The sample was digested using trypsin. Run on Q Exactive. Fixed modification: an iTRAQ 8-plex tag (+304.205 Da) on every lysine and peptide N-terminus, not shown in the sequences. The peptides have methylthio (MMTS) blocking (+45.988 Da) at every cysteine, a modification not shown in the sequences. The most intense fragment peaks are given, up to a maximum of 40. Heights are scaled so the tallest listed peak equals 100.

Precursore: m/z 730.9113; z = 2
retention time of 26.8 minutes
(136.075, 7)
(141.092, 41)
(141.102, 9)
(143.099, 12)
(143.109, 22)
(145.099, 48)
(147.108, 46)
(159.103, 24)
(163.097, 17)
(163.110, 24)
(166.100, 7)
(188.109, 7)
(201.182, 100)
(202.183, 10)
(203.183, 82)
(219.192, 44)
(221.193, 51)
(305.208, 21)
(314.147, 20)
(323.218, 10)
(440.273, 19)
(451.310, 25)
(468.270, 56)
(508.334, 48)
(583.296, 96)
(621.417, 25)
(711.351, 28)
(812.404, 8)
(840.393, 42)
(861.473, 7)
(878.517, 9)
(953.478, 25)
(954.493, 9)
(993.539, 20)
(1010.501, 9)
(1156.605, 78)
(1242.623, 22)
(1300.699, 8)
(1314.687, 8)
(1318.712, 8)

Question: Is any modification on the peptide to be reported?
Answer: No, none.

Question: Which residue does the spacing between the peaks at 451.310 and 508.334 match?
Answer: Gap of 57.024 observed, consistent with residue mass 57.021 for glycine (G).

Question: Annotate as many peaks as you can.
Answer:
451.310  y1 +K
508.334  y2 +G
621.417  y3 +L
878.517  y5 +QE
993.539  y6 +D
468.270  b1 +Y
583.296  b2 +D
711.351  b3 +Q
840.393  b4 +E
953.478  b5 +L
1010.501  b6 +G
440.273  a1
812.404  a4
136.075  immonium Y
305.208  whole tag

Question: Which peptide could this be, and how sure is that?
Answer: YDQELGK (very strong)

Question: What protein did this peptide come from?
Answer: Uncharacterized protein (T4B_13426, A0A0V1J1E3), residues 48 to 54; the same sequence is also encoded elsewhere (other genes: 2).

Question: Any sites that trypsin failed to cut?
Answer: Count: 0.